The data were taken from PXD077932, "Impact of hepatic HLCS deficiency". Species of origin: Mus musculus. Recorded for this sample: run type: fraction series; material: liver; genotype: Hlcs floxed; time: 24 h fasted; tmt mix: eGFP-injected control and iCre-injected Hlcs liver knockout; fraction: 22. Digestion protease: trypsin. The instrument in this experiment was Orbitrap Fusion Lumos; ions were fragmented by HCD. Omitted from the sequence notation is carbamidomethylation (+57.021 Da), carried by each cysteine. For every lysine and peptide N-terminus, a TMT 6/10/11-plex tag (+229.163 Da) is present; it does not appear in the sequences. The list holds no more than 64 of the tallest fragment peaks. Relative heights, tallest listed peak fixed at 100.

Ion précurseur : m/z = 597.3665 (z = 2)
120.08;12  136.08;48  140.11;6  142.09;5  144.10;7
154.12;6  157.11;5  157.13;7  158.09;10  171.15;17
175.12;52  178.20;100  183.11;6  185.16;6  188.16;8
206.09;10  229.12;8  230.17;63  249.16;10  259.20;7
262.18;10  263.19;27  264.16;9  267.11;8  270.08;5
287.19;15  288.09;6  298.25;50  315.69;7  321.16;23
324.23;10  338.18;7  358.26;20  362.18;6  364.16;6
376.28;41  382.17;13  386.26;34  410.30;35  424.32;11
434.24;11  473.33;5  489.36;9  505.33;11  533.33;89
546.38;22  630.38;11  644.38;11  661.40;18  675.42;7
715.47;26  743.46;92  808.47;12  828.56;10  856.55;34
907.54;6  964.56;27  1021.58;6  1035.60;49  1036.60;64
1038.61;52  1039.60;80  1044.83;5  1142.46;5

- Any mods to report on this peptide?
  None.

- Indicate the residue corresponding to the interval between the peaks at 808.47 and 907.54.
  The observed gap, 99.07, agrees with the residue mass of valine (V), 99.07.

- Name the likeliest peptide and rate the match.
  GVFPLLYR - firm, 99%

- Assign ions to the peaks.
  120.08	immonium F
136.08	immonium Y
157.11	y1-H2O
158.09	y1-NH3
175.12	y1
230.17	tag ion
259.20	a1
287.19	b1
321.16	y2-NH3
324.23	PLL internal
338.18	y2
358.26	a2
386.26	b2
434.24	y3-NH3
505.33	a3
533.33	b3
630.38	b4
644.38	y5-NH3
661.40	y5
715.47	a5
743.46	b5
808.47	y6
828.56	a6
856.55	b6
907.54	y7

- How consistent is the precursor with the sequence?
  Theory gives m/z 597.3658; the error is then +1.1 ppm.